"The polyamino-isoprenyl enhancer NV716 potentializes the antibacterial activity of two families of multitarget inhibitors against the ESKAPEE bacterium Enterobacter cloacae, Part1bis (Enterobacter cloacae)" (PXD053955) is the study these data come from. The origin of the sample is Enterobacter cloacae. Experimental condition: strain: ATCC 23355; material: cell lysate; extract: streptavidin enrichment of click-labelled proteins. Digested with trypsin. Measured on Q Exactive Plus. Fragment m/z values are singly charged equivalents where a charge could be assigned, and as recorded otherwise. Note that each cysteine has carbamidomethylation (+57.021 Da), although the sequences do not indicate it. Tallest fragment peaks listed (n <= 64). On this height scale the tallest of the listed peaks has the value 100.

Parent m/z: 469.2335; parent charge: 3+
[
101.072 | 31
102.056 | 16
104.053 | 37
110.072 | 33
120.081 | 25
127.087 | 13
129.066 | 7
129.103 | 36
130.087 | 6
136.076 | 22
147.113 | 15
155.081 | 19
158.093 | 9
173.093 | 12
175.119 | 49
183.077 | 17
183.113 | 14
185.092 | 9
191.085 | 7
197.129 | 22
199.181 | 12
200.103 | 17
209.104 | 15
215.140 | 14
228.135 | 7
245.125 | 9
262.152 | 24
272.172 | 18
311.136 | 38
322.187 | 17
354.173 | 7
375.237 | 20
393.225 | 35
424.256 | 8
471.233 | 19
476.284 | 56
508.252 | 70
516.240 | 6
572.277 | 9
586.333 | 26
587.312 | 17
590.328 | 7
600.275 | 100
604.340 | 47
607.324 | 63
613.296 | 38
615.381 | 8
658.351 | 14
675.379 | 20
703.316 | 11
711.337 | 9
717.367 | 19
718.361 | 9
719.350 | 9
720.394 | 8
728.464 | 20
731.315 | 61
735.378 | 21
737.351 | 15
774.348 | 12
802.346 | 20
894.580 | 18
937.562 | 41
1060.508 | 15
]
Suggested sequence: NRAEEMAQTISR
Est. probability: 0.99
Molecular formula: C55H96N20O21S
Precursor mass error: +0.5 ppm
Precursor neutral mass: 1404.679 Da
Order taken from the database: N1-E4
Ion assignments: b5 at 600.275; b6 at 731.315; y4 at 476.284; y1 at 175.119; y5 at 604.340; Imm-M at 104.053; Imm-Q at 101.072; y5-H2O at 586.333; y2 at 262.152; y6 at 675.379; y3 at 375.237; b7 at 802.346; b4 at 471.233; y5-NH3 at 587.312; Imm-E at 102.056; y6-NH3 at 658.351; a6 at 703.316; a5 at 572.277; y2-NH3 at 245.125; y1-NH3 at 158.093; b9 2+ at 516.240